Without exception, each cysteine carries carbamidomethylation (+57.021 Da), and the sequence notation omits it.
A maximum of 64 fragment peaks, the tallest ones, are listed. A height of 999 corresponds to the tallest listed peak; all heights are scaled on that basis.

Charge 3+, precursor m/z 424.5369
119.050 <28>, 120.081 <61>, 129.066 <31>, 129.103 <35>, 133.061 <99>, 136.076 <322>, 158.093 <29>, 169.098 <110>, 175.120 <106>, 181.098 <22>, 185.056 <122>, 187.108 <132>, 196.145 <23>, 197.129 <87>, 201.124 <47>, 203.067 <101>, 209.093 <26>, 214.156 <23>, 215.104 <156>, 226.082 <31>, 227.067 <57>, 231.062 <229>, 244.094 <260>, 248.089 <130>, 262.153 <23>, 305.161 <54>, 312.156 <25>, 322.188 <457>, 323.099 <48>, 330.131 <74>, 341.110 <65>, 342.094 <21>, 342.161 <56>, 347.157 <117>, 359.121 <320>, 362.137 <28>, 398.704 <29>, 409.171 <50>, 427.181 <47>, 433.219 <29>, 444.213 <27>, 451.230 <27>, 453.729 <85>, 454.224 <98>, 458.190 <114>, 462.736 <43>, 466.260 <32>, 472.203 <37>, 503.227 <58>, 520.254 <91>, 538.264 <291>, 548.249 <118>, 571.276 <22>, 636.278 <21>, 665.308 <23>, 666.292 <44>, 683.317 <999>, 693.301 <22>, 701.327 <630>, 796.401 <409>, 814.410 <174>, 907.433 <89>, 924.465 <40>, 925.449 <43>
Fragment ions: 175.120 (y1), 322.188 (y2), 451.230 (y3), 538.264 (y4), 701.327 (y5), 814.410 (y6), 215.104 (b2), 330.131 (b3), 458.190 (b4), 571.276 (b5), 158.093 (y1-NH3), 305.161 (y2-NH3), 433.219 (y3-H2O), 520.254 (y4-H2O), 683.317 (y5-H2O), 342.161 (y5-H2O^2), 796.401 (y6-H2O), 398.704 (y6-H2O^2), 924.465 (y7-H2O), 925.449 (y7-NH3), 462.736 (y7-H2O^2), 187.108 (a2), 203.067 (int. DD-CO), 231.062 (int. DD), 244.094 (int. DQ), 359.121 (int. DDQ), 472.203 (int. DDQI), 120.081 (imm. F), 136.076 (imm. Y)
Putative peptide: VDDQIYSEFR
Confidence: near certain, 99%
Intensity explained: 74%
From protein: Protein PBDC1 (PBDC1, Q9BVG4)
Protein's organism: Homo sapiens
Residues the ladder does not order: V1-D2

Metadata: The sample under study is from Homo sapiens. The enzyme used for digestion was trypsin. The experiment used HCD for fragmentation.